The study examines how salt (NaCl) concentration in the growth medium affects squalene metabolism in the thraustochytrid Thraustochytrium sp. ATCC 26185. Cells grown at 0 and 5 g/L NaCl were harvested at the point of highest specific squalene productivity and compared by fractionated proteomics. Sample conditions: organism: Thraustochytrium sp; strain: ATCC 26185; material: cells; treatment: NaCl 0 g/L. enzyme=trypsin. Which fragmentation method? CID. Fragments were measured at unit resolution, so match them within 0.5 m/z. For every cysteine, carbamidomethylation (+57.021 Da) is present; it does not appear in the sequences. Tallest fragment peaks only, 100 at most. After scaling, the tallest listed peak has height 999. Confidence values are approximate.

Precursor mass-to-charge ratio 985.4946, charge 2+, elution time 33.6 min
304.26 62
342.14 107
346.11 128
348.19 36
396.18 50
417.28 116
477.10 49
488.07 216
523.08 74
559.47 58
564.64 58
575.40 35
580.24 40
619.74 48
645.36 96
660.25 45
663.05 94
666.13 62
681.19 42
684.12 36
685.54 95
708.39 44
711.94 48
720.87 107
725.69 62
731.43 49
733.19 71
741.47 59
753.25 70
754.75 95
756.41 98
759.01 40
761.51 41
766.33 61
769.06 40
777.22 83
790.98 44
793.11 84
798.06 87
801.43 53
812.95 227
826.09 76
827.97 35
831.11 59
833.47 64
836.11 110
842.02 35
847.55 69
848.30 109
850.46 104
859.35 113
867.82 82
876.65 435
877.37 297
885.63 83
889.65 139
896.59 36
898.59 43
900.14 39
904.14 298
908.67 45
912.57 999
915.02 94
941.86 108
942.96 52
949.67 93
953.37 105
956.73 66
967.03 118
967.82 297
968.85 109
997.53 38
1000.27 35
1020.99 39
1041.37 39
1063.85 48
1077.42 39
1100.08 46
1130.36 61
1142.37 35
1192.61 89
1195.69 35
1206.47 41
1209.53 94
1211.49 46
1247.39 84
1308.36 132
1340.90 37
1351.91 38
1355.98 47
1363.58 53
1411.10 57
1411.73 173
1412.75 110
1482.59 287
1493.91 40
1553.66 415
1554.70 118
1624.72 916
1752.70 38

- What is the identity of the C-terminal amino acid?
  Glutamine, symbol Q.

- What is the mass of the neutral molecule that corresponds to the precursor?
  First m/z − 1.00728, then × 2: 1968.975 Da.

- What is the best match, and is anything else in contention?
  LYLSNAVQQGHEAAAAQAQ - firm

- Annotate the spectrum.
  346.11 [y3]; 417.28 [y4]; 488.07 [y5]; 645.36 [b6-NH3]; 761.51 [b7]; 790.98 [y16^2]; 812.95 [b16^2]; 847.55 [y17^2]; 876.65 [b17^2]; 912.57 [b18^2]; 953.37 [y10]; 1209.53 [y12]; 1211.49 [b11]; 1308.36 [y13]; 1411.73 [b13]; 1412.75 [b13 isotope]; 1482.59 [b14]; 1553.66 [b15]; 1554.70 [b15 isotope]; 1624.72 [b16]; 1752.70 [b17]

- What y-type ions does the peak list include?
  y3, y4, y5, y10, y12, y13, y16 and y17.

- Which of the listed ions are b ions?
  b7, b11, b13, b14, b15, b16, b17 and b18.

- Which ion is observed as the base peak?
  The peak at m/z 912.57 is the ion b18^2, which here means the first 18 residues (LYLSNAVQQGHEAAAAQA), charge 2+.